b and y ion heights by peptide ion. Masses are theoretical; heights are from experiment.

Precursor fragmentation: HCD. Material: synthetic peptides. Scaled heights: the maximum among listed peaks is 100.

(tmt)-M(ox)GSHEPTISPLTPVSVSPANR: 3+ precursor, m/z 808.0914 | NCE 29
175.119 : 4 <y1>
329.663 : 8 <b4^2+>
377.206 : 1 <b1>
394.184 : 24 <b5^2+>
442.710 : 10 <b6^2+>
457.252 : 9 <y4>
463.756 : 7 <y9^2+>
493.234 : 20 <b7^2+>
514.280 : 4 <y10^2+>
521.259 : 3 <b3>
544.284 : 11 <y5>
549.776 : 7 <b8^2+>
593.292 : 18 <b9^2+>
619.349 : 3 <y12^2+>
641.819 : 7 <b10^2+>
643.352 : 7 <y6>
658.318 : 11 <b4>
662.865 : 1 <y13^2+>
698.361 : 7 <b11^2+>
730.384 : 24 <y7>
748.884 : 4 <b12^2+>
787.361 : 39 <b5>
818.457 : 1 <y16^2+>
829.453 : 9 <y8>
926.505 : 100 <y9>
983.511 : 4 <b17^2+>
985.461 : 3 <b7>
1027.553 : 22 <y10>
1098.545 : 8 <b8>
1140.637 : 9 <y11>
1185.577 : 9 <b9>
1237.690 : 48 <y12>
1324.722 : 27 <y13>
1395.714 : 1 <b11>
1437.806 : 5 <y14>
1496.762 : 2 <b12>
1538.854 : 2 <y15>
1635.906 : 3 <y16>

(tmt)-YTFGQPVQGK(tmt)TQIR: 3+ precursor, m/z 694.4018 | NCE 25
175.119 : 49 <y1>
393.234 : 33 <b1>
466.298 : 10 <y6^2+>
494.281 : 19 <b2>
530.327 : 14 <y7^2+>
628.388 : 56 <y9^2+>
641.350 : 44 <b3>
698.371 : 17 <b4>
720.928 : 22 <y11^2+>
782.948 : 20 <b10^2+>
794.462 : 32 <y12^2+>
826.430 : 100 <b5>
833.472 : 10 <b11^2+>
844.986 : 90 <y13^2+>
897.501 : 33 <b12^2+>
931.589 : 24 <y6>
954.043 : 70 <b13^2+>
1022.551 : 15 <b7>
1059.647 : 36 <y7>

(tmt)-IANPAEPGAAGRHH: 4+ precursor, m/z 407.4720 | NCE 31
156.077 : 21 <y1>
268.140 : 5 <y8^3+>
289.151 : 2 <y5^2+>
293.136 : 1 <y2>
324.670 : 3 <y6^2+>
343.254 : 13 <b1>
353.181 : 10 <y7^2+>
367.185 : 5 <y11^3+>
401.707 : 41 <y8^2+>
414.291 : 19 <b2>
449.237 : 1 <y3>
466.228 : 2 <y9^2+>
501.747 : 2 <y10^2+>
506.258 : 10 <y4>
528.334 : 100 <b3>
550.273 : 3 <y11^2+>
577.295 : 11 <y5>
648.332 : 6 <y6>
696.424 : 3 <b5>
705.354 : 14 <y7>
802.407 : 5 <y8>
825.467 : 1 <b6>

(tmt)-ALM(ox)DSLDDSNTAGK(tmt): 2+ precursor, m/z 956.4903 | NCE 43
301.207 : 100 <b1>
376.276 : 24 <y1>
414.291 : 42 <b2>
433.297 : 42 <y2>
504.334 : 24 <y3>
561.327 : 2 <b3>
605.382 : 11 <y4>
676.354 : 3 <b4>
719.425 : 6 <y5>
763.386 : 1 <b5>
806.457 : 14 <y6>
921.484 : 6 <y7>
1036.511 : 4 <y8>
1149.595 : 2 <y9>
1236.627 : 3 <y10>

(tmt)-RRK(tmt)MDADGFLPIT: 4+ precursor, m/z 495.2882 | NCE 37
120.066 : 36 <y1>
330.202 : 4 <y3>
382.571 : 13 <b5^3+>
406.250 : 1 <b6^3+>
444.592 : 30 <b7^3+>
463.599 : 21 <b8^3+>
512.622 : 98 <b9^3+>
550.317 : 100 <b10^3+>
573.353 : 12 <b5^2+>
582.668 : 8 <b11^3+>
666.385 : 18 <b7^2+>
694.895 : 15 <b8^2+>
768.430 : 74 <b9^2+>
824.971 : 29 <b10^2+>

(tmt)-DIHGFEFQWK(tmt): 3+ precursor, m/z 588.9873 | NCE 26
281.681 : 2 <y2^2+>
298.174 : 9 <b3^2+>
326.684 : 27 <b4^2+>
345.197 : 7 <b1>
345.710 : 5 <y3^2+>
376.276 : 43 <y1>
400.219 : 22 <b5^2+>
419.245 : 5 <y4^2+>
458.281 : 6 <b2>
464.740 : 100 <b6^2+>
538.274 : 52 <b7^2+>
562.355 : 94 <y2>
585.811 : 1 <y7^2+>
595.340 : 16 <b3>
602.303 : 78 <b8^2+>
652.362 : 8 <b4>
654.340 : 1 <y8^2+>
690.414 : 35 <y3>
695.343 : 10 <b9^2+>
710.882 : 3 <y9^2+>
799.430 : 6 <b5>
837.482 : 25 <y4>
928.473 : 11 <b6>
966.525 : 9 <y5>
1075.541 : 6 <b7>
1113.593 : 1 <y6>
1170.615 : 2 <y7>
1203.600 : 2 <b8>

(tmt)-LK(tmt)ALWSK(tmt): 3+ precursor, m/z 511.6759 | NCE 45
343.254 : 81 <b1>
350.760 : 38 <b2^2+>
376.276 : 80 <y1>
386.278 : 53 <b3^2+>
442.820 : 36 <b4^2+>
463.308 : 100 <y2>
535.860 : 6 <b5^2+>
595.887 : 12 <y6^2+>
649.387 : 61 <y3>
700.512 : 25 <b2>
762.471 : 33 <y4>
771.549 : 16 <b3>
833.508 : 34 <y5>
884.633 : 16 <b4>

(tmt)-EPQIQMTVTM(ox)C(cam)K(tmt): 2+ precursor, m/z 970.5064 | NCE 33
359.213 : 100 <b1>
376.276 : 25 <y1>
456.266 : 6 <b2>
536.306 : 25 <y2>
584.324 : 22 <b3>
683.342 : 6 <y3>
697.408 : 19 <b4>
784.389 : 12 <y4>
791.404 : 9 <y11^2+>
825.467 : 19 <b5>
883.458 : 6 <y5>
956.507 : 9 <b6>
984.506 : 9 <y6>
1057.555 : 9 <b7>
1115.546 : 6 <y7>
1156.623 : 6 <b8>
1243.605 : 6 <y8>
1257.671 : 3 <b9>
1356.689 : 3 <y9>
1581.800 : 9 <y11>

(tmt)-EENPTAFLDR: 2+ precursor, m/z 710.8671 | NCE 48
175.119 : 100 <y1>
290.146 : 8 <y2>
359.213 : 37 <b1>
403.230 : 4 <y3>
488.255 : 37 <b2>
550.298 : 4 <y4>
602.298 : 58 <b3>
621.336 : 6 <y5>
699.351 : 5 <b4>
722.383 : 2 <y6>
800.399 : 10 <b5>
819.436 : 6 <y7>
871.436 : 6 <b6>
933.479 : 3 <y8>
1018.504 : 1 <b7>
1062.521 : 2 <y9>